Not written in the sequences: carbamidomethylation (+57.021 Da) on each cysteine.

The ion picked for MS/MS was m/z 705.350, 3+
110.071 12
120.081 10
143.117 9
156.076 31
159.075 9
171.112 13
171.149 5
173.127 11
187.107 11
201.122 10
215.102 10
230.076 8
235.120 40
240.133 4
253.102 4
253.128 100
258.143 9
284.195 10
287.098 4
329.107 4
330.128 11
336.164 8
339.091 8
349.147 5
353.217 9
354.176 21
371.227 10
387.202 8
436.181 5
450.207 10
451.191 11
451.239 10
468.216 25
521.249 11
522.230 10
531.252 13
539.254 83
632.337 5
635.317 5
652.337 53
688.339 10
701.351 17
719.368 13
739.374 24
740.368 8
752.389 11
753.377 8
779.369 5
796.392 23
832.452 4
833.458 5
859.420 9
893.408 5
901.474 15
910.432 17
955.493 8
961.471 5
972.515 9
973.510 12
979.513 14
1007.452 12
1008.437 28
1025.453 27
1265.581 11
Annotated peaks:
y1 +H	156.076
y2 +P	253.128
y3 +T	354.176
y4 +N	468.216
y5 +A	539.254
y6 +L	652.337
y7 +S	739.374
y8 +G	796.392
y9 +N	910.432
y10 +D	1025.453
b2 +LG	171.112
b3 +L	284.195
b4 +S	371.227
b6 +FN	632.337
b7 +S	719.368
b8 +I	832.452
y2-H2O	235.120
y3-H2O	336.164
y4-H2O	450.207
y4-NH3	451.191
y5-H2O	521.249
y5-NH3	522.230
y6-NH3	635.317
y8-NH3	779.369
y9-NH3	893.408
y10-H2O	1007.452
y10-NH3	1008.437
b4-H2O	353.217
b7-H2O	701.351
b9-H2O	901.474
b10-H2O	972.515
a2	143.117
internal-SA	159.075
internal-LS-CO	173.127
internal-VD-CO	187.107
internal-LS	201.122
internal-VD	215.102
internal-DN	230.076
internal-GLS-H2O	240.133
internal-GLS	258.143
internal-DNG	287.098
internal-SFN	349.147
internal-SFNS	436.181
Imm-H	110.071
Imm-F	120.081
Plausible peptides:
- LGLSFNSISAVDNGSLANTPH - 0.99
PTMs: none; Elemental formula: C91H144N26O32; Calculated monoisotopic mass: 2113.0440 Da; Source protein: Decorin (DCN, P07585); Location: 250-270; Taxon: Homo sapiens; Measured neutral mass: 2113.028 Da

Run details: Material from Homo sapiens was analysed. Precursors were fragmented using HCD.